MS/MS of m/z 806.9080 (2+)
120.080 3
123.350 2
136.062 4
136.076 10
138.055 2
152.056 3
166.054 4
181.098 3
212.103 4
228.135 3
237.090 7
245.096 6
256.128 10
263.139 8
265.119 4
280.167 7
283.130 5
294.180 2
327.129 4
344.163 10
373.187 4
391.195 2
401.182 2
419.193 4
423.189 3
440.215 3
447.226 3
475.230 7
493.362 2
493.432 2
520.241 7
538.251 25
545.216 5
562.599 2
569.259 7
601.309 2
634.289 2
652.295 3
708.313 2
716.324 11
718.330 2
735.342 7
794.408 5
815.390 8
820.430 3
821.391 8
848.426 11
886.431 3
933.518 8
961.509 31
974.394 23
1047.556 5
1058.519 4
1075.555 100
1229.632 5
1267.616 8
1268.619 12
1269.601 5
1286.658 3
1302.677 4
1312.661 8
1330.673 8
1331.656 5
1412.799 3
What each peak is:
120.080,immonium F
136.076,immonium Y
212.103,internal NP
228.135,internal LN
256.128,internal PGT
265.119,y2-H2O
283.130,y2
373.187,b3
419.193,internal PGTY
423.189,y4-H2O
520.241,y5-H2O
538.251,y5
634.289,y6-H2O
652.295,y6
735.342,b6
820.430,a7
848.426,b7
933.518,a8
961.509,b8
1047.556,a9
1058.519,b9-NH3
1075.555,b9
1229.632,b11
1302.677,a12
1312.661,b12-H2O
1330.673,b12
Match: DRTSFQLLNPGTYT 0.99
Modifications: none; Elemental formula: C71H109N19O24; Theoretical neutral mass: 1611.7893 Da; Mass error: +7.5 ppm; Explained intensity: 59%; Backbone bonds with an ion: 7 of 13; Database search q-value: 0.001; Neutral mass: 1611.801 Da; Residues the ladder does not order: D1-T3, S4-Q6, P10-G11, Y13-T14

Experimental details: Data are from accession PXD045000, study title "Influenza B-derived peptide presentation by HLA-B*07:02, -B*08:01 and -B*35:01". Derived from Homo sapiens. Sample conditions: strain: C1R.B*35:01; material: B-lymphoblastoid cells; genotype: transfected with HLA-B*35:01; treatment: uninfected; extract: HLA class I peptides immunopurified with W6/32 antibody; fraction: pool 6. Enzyme: none (no digestion step). The measurements were made on Q Exactive.